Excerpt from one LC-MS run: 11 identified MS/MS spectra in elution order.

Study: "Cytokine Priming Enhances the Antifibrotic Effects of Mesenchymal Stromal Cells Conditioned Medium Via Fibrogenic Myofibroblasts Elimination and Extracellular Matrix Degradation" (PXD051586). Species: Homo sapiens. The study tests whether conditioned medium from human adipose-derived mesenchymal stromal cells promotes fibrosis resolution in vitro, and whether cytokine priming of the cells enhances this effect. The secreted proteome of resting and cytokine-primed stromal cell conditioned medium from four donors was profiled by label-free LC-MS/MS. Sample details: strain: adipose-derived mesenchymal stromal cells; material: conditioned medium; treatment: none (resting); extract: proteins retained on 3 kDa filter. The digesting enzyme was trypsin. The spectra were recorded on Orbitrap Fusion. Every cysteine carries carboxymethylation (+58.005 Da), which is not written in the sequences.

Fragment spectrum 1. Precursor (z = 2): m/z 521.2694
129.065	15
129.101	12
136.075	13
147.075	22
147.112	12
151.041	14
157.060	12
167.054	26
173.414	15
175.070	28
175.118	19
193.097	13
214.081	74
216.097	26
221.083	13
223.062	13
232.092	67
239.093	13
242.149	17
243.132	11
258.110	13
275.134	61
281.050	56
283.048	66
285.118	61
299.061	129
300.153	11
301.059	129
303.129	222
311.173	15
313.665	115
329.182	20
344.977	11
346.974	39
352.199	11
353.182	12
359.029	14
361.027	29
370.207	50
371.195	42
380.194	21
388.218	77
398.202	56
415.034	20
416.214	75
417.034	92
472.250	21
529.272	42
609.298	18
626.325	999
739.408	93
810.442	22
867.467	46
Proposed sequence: SSGALPGPAER
Probability correct: 99%
Interpreted peaks: 129.065: GA internal; 147.075: a2; 157.060: b2-18; 175.070: b2; 175.118: y1; 214.081: b3-18; 216.097: SGA internal; 232.092: b3; 242.149: GAL internal; 275.134: a4; 285.118: b4-18; 303.129: b4; 313.665: y6^2; 329.182: SGAL internal; 370.207: y7^2; 388.218: a5; 398.202: b5-18; 416.214: b5; 472.250: y4; 529.272: y5; 609.298: y6-17; 626.325: y6; 739.408: y7; 810.442: y8; 867.467: y9

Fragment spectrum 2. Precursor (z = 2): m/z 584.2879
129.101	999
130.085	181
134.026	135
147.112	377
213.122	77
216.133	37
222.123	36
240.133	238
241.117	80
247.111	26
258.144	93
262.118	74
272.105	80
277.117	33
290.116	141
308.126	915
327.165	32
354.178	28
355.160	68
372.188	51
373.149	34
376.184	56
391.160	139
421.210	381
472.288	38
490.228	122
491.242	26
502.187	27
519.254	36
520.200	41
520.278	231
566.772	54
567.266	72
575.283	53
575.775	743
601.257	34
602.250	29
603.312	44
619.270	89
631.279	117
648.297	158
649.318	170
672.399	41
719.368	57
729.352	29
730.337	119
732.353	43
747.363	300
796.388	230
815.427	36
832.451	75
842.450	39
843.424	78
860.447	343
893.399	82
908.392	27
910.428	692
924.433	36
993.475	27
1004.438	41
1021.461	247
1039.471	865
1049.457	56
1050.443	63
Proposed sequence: KENFEVLCK
Probability correct: 99%
Interpreted peaks: 129.101: y1-18; 130.085: y1-17; 147.112: y1; 240.133: b2-18; 241.117: b2-17; 258.144: b2; 262.118: NF internal; 277.117: FE internal; 290.116: y2-18; 308.126: y2; 354.178: b3-18; 355.160: b3-17; 372.188: b3; 373.149: ENF-18 internal; 376.184: FEV internal; 391.160: ENF internal; 421.210: y3; 490.228: NFEV internal; 519.254: b4; 520.200: ENFE internal; 520.278: y4; 575.283: p-18^2; 575.775: p-17^2; 648.297: b5; 649.318: y5; 719.368: a6; 729.352: b6-18; 730.337: b6-17; 747.363: b6; 796.388: y6; 832.451: a7; 843.424: b7-17; 860.447: b7; 893.399: y7-17; 910.428: y7; 1004.438: b8-17; 1021.461: b8; 1039.471: y8

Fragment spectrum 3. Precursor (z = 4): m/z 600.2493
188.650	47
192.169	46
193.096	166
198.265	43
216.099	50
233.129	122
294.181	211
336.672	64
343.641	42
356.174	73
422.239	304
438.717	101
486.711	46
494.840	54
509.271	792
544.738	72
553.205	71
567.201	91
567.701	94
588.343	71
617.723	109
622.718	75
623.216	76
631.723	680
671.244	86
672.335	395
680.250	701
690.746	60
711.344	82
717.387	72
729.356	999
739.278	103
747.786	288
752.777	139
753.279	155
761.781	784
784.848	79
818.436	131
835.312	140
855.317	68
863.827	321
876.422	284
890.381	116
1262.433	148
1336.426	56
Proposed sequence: GTDKCACSNHEPYFGYSGAFK
Probability correct: 90%
Interpreted peaks: 216.099: SGA internal; 294.181: y2; 336.672: y6^2; 356.174: y7-18^2; 422.239: y4; 438.717: y8^2; 509.271: y5; 567.201: b10^2; 567.701: b10^2 M+1; 622.718: b11-18^2; 623.216: b11-17^2; 631.723: b11^2; 671.244: b12-18^2; 672.335: y6; 680.250: b12^2; 711.344: y7-18; 729.356: y7; 752.777: b13-18^2; 753.279: b13-18^2 M+1; 761.781: b13^2; 835.312: b14^2; 855.317: b15-17^2; 863.827: b15^2; 876.422: y8; 1262.433: b11

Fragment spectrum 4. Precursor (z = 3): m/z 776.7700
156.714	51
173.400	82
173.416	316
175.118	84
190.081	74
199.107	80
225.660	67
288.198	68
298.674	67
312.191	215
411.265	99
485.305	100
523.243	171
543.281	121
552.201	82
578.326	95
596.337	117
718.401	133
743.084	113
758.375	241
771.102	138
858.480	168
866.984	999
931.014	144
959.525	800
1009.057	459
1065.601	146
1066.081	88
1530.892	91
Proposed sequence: TPIVGQPSIPGGPVRLCPGRIR
Probability correct: 90%
Interpreted peaks: 175.118: y1; 199.107: b2; 312.191: b3; 578.326: b6-18; 596.337: b6; 718.401: y13^2; 743.084: y21^3; 866.984: y16^2; 931.014: y17^2; 959.525: y18^2; 1009.057: y19^2; 1065.601: y20^2

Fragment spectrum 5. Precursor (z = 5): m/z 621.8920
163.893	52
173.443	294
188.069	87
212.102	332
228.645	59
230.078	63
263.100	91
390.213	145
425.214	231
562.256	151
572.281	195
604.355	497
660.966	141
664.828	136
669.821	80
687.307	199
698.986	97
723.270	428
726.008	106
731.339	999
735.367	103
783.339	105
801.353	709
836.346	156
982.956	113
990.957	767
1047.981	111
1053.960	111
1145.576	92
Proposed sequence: HSTVFDNLPNPEDRKNYELLCGDNTR
Probability correct: 90%
Interpreted peaks: 212.102: PN internal; 230.078: DN internal; 263.100: FD internal; 390.213: y3; 425.214: b4; 562.256: y5; 572.281: b5; 660.966: y16^3; 687.307: b6; 698.986: y17^3; 723.270: y6; 731.339: y18^3; 783.339: b7-18; 801.353: b7; 836.346: y7; 990.957: y16^2; 1047.981: y17^2

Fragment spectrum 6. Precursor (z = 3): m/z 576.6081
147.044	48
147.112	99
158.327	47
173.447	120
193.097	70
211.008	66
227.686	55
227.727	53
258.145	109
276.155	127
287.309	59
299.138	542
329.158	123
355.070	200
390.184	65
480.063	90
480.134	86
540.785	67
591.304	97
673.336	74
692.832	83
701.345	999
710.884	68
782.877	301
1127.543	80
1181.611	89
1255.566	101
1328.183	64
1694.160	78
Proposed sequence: YYGYTGAFRCLVEK
Probability correct: 90%
Interpreted peaks: 147.112: y1; 258.145: y2-18; 276.155: y2; 299.138: a2; 540.785: y9^2; 591.304: y10^2; 692.832: y12-17^2; 701.345: y12^2; 782.877: y13^2; 1181.611: y10

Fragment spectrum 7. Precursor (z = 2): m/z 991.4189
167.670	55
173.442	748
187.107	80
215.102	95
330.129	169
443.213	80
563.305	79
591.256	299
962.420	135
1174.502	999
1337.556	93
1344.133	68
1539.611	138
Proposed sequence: DVDIDSYPDEELPCSAR
Probability correct: 90%
Interpreted peaks: 187.107: a2; 215.102: b2; 330.129: b3; 443.213: b4; 591.256: y5; 962.420: y8; 1174.502: y10; 1337.556: y11; 1539.611: y13

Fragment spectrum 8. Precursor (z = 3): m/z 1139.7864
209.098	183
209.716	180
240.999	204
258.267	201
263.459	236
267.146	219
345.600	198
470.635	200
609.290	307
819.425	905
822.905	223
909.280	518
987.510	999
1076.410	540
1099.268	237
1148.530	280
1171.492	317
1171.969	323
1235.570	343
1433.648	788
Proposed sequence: VCELDENNTPM[Oxidation]CVCQDPTSCPAPIGEFEK
Probability correct: 90%
Interpreted peaks: 609.290: y5; 819.425: y7; 987.510: y9; 1076.410: b9; 1148.530: y10; 1171.492: y20^2; 1235.570: y11; 1433.648: y13

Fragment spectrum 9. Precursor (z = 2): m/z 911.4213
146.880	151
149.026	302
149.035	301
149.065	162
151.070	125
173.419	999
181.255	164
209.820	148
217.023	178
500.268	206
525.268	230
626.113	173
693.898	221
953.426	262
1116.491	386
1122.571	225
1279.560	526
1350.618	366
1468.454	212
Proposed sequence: EAGTLAYYEICDFLR
Probability correct: 90%
Interpreted peaks: 525.268: b6-18; 953.426: y7; 1116.491: y8; 1279.560: y9; 1350.618: y10

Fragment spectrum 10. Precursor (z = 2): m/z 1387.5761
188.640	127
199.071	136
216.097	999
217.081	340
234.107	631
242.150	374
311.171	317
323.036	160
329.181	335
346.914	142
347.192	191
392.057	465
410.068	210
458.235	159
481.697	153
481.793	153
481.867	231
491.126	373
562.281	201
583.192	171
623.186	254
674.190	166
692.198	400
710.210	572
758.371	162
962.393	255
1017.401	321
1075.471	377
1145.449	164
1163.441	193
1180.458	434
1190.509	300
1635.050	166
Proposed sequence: CCSVNSPPLYCNSEIDAEINTLQS
Probability correct: 90%
Interpreted peaks: 216.097: y2-18; 217.081: y2-17; 234.107: y2; 242.150: LQ internal; 323.036: b2; 329.181: y3-18; 347.192: y3; 392.057: b3-18; 410.068: b3; 491.126: b4-18; 562.281: y5; 692.198: b6-18; 710.210: b6; 1017.401: b9; 1163.441: b10-17; 1180.458: b10

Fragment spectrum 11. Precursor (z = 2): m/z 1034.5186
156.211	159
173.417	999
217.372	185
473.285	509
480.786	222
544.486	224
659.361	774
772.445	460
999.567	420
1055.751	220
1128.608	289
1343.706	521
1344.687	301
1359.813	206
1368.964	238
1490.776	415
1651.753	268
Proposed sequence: LGVFCFSQENIIWANLR
Probability correct: 90%
Interpreted peaks: 473.285: y4; 659.361: y5; 772.445: y6; 999.567: y8; 1128.608: y9; 1343.706: y11; 1490.776: y12